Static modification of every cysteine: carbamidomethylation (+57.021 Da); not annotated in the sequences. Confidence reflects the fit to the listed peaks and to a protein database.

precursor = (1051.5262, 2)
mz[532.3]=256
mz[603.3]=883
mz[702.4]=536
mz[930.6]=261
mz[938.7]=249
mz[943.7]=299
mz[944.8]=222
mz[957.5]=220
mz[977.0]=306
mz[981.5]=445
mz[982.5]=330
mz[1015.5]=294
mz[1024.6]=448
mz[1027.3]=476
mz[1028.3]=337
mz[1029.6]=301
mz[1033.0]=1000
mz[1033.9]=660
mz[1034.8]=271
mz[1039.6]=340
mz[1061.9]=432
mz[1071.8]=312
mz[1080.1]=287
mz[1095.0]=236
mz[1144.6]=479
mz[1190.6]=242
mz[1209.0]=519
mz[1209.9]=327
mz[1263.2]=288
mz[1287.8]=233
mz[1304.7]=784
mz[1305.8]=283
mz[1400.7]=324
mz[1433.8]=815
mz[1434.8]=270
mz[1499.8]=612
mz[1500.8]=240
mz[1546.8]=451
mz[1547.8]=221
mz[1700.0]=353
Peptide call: NIQSLLECVDDIVAEQQK (prob. 0.99)
Calculated monoisotopic mass: 2101.0361 Da
Precursor error: +0.8 ppm
Protein: Eukaryotic translation initiation factor 3 subunit H (CHLRE_16g676314v5, A8JBC8)
Order not shown by the fragments: N1-L5, V9-D10, Q16-K18
Marked peaks:
mz[532.3]=256 y4
mz[603.3]=883 y5
mz[702.4]=536 y6
mz[930.6]=261 y8
mz[938.7]=249 none
mz[943.7]=299 none
mz[944.8]=222 none
mz[957.5]=220 none
mz[977.0]=306 none
mz[981.5]=445 none
mz[982.5]=330 none
mz[1015.5]=294 none
mz[1024.6]=448 none
mz[1027.3]=476 none
mz[1028.3]=337 none
mz[1029.6]=301 none
mz[1033.0]=1000 none
mz[1033.9]=660 none
mz[1034.8]=271 none
mz[1039.6]=340 b9-H2O
mz[1061.9]=432 none
mz[1071.8]=312 none
mz[1080.1]=287 none
mz[1095.0]=236 none
mz[1144.6]=479 y10
mz[1190.6]=242 none
mz[1209.0]=519 none
mz[1209.9]=327 none
mz[1263.2]=288 none
mz[1287.8]=233 b11
mz[1304.7]=784 y11
mz[1305.8]=283 y11 isotope
mz[1400.7]=324 b12
mz[1433.8]=815 y12
mz[1434.8]=270 y12 isotope
mz[1499.8]=612 b13
mz[1500.8]=240 b13 isotope
mz[1546.8]=451 y13
mz[1547.8]=221 y13 isotope
mz[1700.0]=353 b15

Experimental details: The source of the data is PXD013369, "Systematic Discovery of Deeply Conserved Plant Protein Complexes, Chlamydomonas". Sample from Chlamydomonas reinhardtii. Proteins were digested with trypsin. Fragment tolerance: 0.5 m/z.